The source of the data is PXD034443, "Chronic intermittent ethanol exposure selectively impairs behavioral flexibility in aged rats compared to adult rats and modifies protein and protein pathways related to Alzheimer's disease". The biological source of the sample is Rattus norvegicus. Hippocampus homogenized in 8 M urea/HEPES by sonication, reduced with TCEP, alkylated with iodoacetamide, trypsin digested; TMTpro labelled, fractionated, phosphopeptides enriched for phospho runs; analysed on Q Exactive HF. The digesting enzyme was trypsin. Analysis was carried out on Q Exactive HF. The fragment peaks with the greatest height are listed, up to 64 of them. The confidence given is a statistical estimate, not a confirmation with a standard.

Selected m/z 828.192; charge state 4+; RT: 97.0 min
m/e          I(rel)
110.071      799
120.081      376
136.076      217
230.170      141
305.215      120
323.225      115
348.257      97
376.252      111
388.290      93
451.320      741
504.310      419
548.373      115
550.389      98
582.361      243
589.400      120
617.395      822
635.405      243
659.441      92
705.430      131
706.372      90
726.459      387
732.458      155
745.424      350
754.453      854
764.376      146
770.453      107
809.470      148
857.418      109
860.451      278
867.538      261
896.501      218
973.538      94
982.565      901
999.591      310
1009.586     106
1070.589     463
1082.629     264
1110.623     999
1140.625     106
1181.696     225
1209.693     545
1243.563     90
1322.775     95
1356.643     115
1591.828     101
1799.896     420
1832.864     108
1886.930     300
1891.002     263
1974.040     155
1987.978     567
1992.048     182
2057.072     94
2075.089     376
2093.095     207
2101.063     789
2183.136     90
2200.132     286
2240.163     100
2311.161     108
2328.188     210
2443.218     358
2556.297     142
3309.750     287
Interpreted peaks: no assignments
Possible identities: not identified
Observed mass: 3308.739 Da